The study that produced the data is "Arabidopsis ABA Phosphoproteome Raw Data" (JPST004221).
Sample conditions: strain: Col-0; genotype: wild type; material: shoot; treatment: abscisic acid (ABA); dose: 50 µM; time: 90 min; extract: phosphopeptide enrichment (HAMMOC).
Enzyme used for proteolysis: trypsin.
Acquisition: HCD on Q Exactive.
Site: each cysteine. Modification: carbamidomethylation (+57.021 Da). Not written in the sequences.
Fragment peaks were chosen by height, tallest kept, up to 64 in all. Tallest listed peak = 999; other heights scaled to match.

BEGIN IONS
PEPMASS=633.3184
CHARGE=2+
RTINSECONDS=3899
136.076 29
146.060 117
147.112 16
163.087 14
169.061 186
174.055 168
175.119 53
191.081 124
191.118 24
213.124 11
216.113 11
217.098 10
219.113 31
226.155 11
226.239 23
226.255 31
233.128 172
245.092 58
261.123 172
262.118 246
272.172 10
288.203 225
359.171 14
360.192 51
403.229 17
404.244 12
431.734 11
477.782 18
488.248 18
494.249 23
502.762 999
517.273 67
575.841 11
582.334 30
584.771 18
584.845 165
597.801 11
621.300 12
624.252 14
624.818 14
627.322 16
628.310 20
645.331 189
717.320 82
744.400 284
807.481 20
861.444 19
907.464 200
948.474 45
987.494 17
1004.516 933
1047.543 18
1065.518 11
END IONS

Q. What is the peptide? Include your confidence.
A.
- AW(kyn)PYVQNDLR, probability 90%

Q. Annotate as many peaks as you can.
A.
136.08	Imm-Y
175.12	y1
233.13	internal PY-CO
261.12	internal PY
262.12	b2
288.20	y2
359.17	b3
360.19	internal PYV
403.23	y3
488.25	internal PYVQ
494.25	y8-NH3(2+)
502.76	y8(2+)
517.27	y4
597.80	y9(2+)
621.30	b5
627.32	y5-H2O
628.31	y5-NH3
645.33	y5
717.32	internal PYVQND
744.40	y6
907.46	y7
987.49	y8-NH3
1004.52	y8

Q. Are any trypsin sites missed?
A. No.